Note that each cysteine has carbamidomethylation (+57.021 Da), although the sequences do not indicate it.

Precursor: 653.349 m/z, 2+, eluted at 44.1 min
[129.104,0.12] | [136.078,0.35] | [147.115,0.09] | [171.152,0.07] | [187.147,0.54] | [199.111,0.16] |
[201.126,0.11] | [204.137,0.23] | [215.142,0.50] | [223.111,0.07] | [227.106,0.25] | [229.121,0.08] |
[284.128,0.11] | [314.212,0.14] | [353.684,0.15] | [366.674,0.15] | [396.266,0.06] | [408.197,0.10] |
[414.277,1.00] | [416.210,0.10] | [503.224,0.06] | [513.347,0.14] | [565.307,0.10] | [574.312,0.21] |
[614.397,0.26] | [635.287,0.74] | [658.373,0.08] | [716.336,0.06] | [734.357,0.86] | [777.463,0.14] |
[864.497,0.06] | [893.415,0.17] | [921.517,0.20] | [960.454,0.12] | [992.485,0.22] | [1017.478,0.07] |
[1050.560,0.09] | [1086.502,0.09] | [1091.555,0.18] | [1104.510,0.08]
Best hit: TLVVDQLETCK
Match confidence: 99%
Molecular formula: C55H96N14O20S; Calculated mass: 1304.6646 Da; Explained intensity: 25%; Backbone bonds with an ion: 5 of 10; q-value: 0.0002; From protein: LysR family transcriptional regulator (ccpC, A0A1D2JZU7); Observed mass: 1304.683 Da; Order not shown by the fragments: T1-L2, D5-E8, T9-C10
Peak identities:
129.10	y1-H2O
147.12	y1
187.15	a2
215.14	b2
314.21	b3
408.20	y3
893.42	y7
992.49	y8
1091.56	y9

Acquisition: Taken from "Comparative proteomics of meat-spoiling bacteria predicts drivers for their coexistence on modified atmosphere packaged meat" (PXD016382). The sample: material: bacterial cells; medium: meat simulation medium; time: exponential growth phase. Proteolysis: trypsin. Fragmentation was carried out by HCD, with Q Exactive HF-X as the instrument.